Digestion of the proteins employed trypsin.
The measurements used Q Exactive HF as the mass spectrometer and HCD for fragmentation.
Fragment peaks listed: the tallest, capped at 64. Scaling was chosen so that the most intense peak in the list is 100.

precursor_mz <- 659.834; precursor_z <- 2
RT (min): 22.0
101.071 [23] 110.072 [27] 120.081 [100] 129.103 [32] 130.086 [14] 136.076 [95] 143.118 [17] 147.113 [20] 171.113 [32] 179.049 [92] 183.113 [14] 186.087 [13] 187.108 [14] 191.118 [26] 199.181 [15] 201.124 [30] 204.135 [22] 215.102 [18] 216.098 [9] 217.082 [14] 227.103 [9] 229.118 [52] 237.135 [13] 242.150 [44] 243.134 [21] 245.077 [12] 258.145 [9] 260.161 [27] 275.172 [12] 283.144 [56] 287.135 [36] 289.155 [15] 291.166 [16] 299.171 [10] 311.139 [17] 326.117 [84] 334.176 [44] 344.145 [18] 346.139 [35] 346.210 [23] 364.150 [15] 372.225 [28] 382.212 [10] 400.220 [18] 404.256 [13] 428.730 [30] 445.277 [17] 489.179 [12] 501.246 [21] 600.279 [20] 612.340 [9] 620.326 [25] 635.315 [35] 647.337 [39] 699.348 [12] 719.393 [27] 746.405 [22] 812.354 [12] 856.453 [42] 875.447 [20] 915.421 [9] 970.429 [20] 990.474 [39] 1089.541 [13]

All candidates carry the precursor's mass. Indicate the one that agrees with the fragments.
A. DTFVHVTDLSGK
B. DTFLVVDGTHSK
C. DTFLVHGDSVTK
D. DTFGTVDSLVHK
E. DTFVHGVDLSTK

Candidate A: DTFVHVTDLSGK. Matching b and y ions: 12 for A, 3 for B, 3 for C, 3 for D and 7 for E.

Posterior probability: 0.99
Assigned peaks: 110.072 imm(H), 120.081 imm(F), 129.103 y1-H2O, 130.086 y1-NH3, 147.113 y1, 187.108 y2-NH3, 204.135 y2, 217.082 b2, 258.145 internal LSG, 291.166 y3, 346.139 b3-H2O, 364.150 b3, 428.730 y8++, 600.279 b5, 620.326 y6, 699.348 b6, 719.393 y7, 856.453 y8, 915.421 b8